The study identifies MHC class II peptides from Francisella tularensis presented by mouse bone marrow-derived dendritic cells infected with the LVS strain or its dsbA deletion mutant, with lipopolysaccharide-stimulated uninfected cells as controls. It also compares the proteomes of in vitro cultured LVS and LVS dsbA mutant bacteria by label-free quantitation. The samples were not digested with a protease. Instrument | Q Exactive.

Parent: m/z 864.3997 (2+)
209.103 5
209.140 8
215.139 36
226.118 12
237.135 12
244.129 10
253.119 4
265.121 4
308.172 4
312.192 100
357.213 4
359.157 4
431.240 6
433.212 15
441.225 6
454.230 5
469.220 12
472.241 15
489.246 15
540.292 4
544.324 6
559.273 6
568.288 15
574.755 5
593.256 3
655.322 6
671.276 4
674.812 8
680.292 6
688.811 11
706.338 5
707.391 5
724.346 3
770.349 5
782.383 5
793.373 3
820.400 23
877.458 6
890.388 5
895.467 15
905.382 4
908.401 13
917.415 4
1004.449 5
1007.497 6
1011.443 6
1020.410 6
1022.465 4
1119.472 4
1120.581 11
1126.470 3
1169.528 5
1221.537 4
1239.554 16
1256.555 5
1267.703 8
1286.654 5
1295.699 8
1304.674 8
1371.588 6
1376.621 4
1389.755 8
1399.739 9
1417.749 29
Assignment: LDKDSFSDPYAHVSF, near certain, 99%
Calculated monoisotopic mass: 1726.7839 Da
Bond coverage: 9 of 14
Organism: Mus musculus
Order taken from the database: L1-K3, P9-A11, S14-F15
Annotation: 253.119: y2; 489.246: y4; 820.400: y7; 1022.465: y9; 1169.528: y10; 1256.555: y11; 1371.588: y12; 357.213: b3; 472.241: b4; 559.273: b5; 706.338: b6; 793.373: b7; 908.401: b8; 1239.554: b11; 1376.621: b12; 688.811: b12++; 917.415: y8-H2O; 1004.449: y9-H2O; 454.230: b4-H2O; 890.388: b8-H2O; 1221.537: b11-H2O; 680.292: b12-NH3++; 308.172: AHV internal; 359.157: DKD internal; 469.220: PYAH internal; 568.288: PYAHV internal; 655.322: PYAHVS internal